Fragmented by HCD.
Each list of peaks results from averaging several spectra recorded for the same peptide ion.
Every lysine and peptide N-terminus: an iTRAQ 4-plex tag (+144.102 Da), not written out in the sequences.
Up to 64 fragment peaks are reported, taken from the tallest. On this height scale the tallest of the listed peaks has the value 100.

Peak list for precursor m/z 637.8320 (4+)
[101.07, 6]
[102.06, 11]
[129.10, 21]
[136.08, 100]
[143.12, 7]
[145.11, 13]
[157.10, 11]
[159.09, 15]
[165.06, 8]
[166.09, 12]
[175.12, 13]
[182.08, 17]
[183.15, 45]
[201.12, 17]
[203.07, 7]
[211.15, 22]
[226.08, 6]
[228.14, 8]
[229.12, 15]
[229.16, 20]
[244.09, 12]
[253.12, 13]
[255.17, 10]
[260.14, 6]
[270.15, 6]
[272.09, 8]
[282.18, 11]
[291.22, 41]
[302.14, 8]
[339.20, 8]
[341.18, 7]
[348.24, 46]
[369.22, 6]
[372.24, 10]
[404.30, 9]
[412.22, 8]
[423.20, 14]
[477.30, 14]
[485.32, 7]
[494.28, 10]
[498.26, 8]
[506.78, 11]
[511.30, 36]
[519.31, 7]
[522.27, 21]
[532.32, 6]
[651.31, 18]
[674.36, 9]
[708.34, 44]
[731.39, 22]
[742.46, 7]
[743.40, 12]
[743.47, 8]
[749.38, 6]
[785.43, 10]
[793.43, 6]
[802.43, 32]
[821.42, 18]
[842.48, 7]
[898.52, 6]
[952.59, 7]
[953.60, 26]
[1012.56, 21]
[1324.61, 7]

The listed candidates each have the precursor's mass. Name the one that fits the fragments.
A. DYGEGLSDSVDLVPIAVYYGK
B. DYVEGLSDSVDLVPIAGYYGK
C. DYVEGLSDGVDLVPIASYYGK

The answer is B. Count the b and y ions that match: 6 for A, 15 for B and 10 for C.

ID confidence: 0.99
Fragment assignments: 102.06 = imm(E), 136.08 = imm(Y), 145.11 = whole tag, 183.15 = internal PI-CO, 201.12 = internal LS, 203.07 = internal SD, 211.15 = internal PI, 229.12 = internal VE, 260.14 = b1, 282.18 = internal PIA, 291.22 = y1, 302.14 = internal DSV, 339.20 = internal PIAG, 348.24 = y2, 423.20 = b2, 494.28 = a3, 506.78 = y8²⁺, 511.30 = y3, 522.27 = b3, 651.31 = b4, 674.36 = y4, 708.34 = b5, 731.39 = y5, 793.43 = a6, 802.43 = y6, 821.42 = b6, 1012.56 = y8, 1324.61 = b11